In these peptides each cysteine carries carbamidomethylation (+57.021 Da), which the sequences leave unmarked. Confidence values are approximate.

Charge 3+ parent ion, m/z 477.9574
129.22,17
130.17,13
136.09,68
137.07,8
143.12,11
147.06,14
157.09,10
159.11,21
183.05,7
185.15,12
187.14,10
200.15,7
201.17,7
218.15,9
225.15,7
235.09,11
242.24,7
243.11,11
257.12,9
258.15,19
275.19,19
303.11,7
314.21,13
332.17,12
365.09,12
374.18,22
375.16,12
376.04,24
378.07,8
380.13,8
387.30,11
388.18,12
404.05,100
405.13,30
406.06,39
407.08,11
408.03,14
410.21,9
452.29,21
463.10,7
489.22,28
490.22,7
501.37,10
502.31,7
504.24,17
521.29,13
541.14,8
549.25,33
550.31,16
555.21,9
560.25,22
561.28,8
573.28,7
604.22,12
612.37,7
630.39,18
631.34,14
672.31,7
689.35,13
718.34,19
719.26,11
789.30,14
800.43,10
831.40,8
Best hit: KLYVQGIELLQK 0.99
Matched intensity: 24%; From protein: TPR repeat (Tery_1883, Q114D5); Location: 66-77; Neutral mass: 1430.850 Da; Order not fixed by the main ion series: K1-L2, Y3-V4
Peak labels: 136.09 [immonium Y] | 147.06 [y1] | 225.15 [b2-17] | 242.24 [b2] | 257.12 [y2-18] | 258.15 [y2-17] | 275.19 [y2] | 388.18 [y3] | 501.37 [y4] | 504.24 [b4] | 612.37 [y5-18] | 630.39 [y5] | 672.31 [b6-17] | 689.35 [b6] | 800.43 [y7]

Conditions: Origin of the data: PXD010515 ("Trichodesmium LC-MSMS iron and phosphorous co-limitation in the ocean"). The sample was obtained from Trichodesmium erythraeum IMS101. Sample conditions: strain: IMS101. Digestion of the proteins employed trypsin. MS instrument: Orbitrap Fusion. Low-resolution MS/MS; allow 0.5 m/z on fragment masses.